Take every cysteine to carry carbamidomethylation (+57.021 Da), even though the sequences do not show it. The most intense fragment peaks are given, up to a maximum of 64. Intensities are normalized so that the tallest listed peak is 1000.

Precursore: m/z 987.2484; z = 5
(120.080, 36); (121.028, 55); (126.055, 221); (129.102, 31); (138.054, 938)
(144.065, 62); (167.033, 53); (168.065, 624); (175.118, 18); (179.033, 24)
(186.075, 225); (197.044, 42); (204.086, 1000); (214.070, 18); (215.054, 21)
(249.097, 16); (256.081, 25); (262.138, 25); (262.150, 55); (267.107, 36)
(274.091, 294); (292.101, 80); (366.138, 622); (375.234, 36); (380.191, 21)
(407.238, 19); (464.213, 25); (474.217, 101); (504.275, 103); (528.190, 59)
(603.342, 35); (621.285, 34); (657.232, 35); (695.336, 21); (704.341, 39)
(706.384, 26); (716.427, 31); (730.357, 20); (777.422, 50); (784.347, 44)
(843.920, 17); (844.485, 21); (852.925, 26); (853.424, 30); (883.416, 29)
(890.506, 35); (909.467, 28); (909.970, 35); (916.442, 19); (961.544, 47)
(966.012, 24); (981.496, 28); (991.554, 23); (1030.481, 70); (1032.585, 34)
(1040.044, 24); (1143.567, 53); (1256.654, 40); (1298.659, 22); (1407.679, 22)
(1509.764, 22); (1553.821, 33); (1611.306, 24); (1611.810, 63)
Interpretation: VVHAVEAALAAFNAQNN[Glycan:HexNAc4Hex5NeuAc1]GSYFQLVEISR (90%)
PTMs: an N-glycan of composition HexNAc4Hex5NeuAc1 on N17
Chemical formula: C208H327N43O94
Calculated monoisotopic mass: 4931.2129 Da
Matched intensity: 77%
Cleavages seen: 15 of 27
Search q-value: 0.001
Species: Equus caballus
Measured neutral mass: 4931.206 Da
Annotated peaks: [(120.080, "imm(F)"), (138.054, "oxonium HexNAc fragment"), (144.065, "oxonium HexNAc fragment"), (168.065, "oxonium HexNAc-2H2O"), (175.118, "y1"), (186.075, "oxonium HexNAc-H2O"), (204.086, "oxonium HexNAc"), (262.150, "y2"), (274.091, "oxonium NeuAc-H2O"), (292.101, "oxonium NeuAc"), (366.138, "oxonium HexHexNAc"), (375.234, "y3"), (407.238, "b4"), (504.275, "y4"), (528.190, "oxonium Hex2HexNAc"), (603.342, "y5"), (657.232, "oxonium HexHexNAcNeuAc"), (706.384, "b7"), (716.427, "y6"), (777.422, "b8"), (844.485, "y7"), (890.506, "b9"), (961.544, "b10"), (991.554, "y8"), (1032.585, "b11"), (1298.659, "y11"), (1509.764, "Y0²⁺"), (1611.306, "Y1²⁺"), (1611.810, "Y1²⁺ 13C")]

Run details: Organism: Equus caballus. Recorded for this sample: material: pregnant mare serum gonadotropin product; product: company A. enzyme=trypsin. Instrument for these spectra: Q Exactive.